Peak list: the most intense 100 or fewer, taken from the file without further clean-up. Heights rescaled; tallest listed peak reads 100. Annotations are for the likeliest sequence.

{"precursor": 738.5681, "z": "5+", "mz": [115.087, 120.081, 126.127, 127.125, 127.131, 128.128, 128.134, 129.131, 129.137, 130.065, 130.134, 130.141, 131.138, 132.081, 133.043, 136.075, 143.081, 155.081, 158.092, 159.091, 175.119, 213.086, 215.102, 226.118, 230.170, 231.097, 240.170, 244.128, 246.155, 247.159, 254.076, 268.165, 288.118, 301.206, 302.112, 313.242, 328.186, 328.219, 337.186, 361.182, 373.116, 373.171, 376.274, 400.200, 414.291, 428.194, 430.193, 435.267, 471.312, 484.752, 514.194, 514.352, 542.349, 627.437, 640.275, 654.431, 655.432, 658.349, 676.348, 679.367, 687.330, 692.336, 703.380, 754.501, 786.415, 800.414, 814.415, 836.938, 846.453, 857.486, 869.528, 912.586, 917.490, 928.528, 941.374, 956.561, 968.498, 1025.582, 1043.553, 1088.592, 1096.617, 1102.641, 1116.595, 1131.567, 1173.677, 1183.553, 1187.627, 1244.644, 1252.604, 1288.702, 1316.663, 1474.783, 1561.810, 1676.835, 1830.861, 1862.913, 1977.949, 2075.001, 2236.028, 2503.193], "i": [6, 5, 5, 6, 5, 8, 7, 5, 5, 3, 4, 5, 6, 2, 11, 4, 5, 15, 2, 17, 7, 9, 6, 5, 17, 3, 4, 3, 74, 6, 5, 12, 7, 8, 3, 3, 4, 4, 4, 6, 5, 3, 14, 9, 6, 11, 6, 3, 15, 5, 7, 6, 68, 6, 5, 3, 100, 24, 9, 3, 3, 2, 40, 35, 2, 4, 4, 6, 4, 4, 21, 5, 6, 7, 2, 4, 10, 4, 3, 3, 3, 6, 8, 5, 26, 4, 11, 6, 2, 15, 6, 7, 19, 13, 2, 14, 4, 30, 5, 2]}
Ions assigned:
  175.12 y1 +R
  246.16 y2 +A
  361.18 y3 +N[+0.9840]
  658.35 y6 +PVT
  1102.64 y8 +SK[+229.1629]
  1173.68 y9 +A
  1288.70 y10 +D
  1474.78 y11 +W
  1561.81 y12 +S
  1676.84 y13 +D
  1862.91 y14 +W
  1977.95 y15 +D
  2075.00 y16 +P
  692.34 y16^3
  301.21 b1 +[+229.1629]-A
  414.29 b2 +L
  471.31 b3 +G
  542.35 b4 +A
  655.43 b5 +L
  754.50 b6 +V
  869.53 b7 +D
  956.56 b8 +S
  1116.60 b9 +C[+57.0215]
  1187.63 b10 +A
  158.09 y1-17
  514.35 a4
  627.44 a5
  1088.59 a9
  155.08 int PG
  213.09 int PD
  215.10 int VD
  226.12 int APG
  268.17 int PGL
  288.12 int TN[+0.9840]A
  302.11 int DW
  328.19 int LVD
  373.12 int C[+57.0215]PD
  428.19 int PGLC[+57.0215]
  514.19 int PDWD
  640.28 int PGLC[+57.0215]PD
  133.04 imm(C(cam))
  159.09 imm(W)
  230.17 cleaved tag
  126.13 tag reporter
  127.13 tag reporter
  127.13 tag reporter
  128.13 tag reporter
  128.13 tag reporter
  129.13 tag reporter
  129.14 tag reporter
  130.13 tag reporter
  130.14 tag reporter
  131.14 tag reporter
  247.16 y2 M+1
Hits: {"[+229.1629]-ALGALVDSC[+57.0215]APGLC[+57.0215]PDWDSWDASK[+229.1629]PVTN[+0.9840]AR": "99%"}
Modified residues: a TMT 6/10/11-plex tag on the N-terminus, carbamidomethylation on C9, carbamidomethylation on C14, a TMT 6/10/11-plex tag on K24 and deamidation on N28
Chemical formula: C155[13C]8H252N40[15N]2O51S2
Error: -0.7 ppm
Share of listed intensity explained: 75%
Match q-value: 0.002
Protein match: Filamin-A (FLNA, P21333)
Protein's organism: Homo sapiens

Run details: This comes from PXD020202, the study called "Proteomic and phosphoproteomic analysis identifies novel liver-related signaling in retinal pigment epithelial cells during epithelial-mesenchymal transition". Sample from Homo sapiens. Protease: trypsin. Instrument: Q Exactive. Peaks come from MaxQuant's processed lists, in which most multiply charged fragments are given as 1+.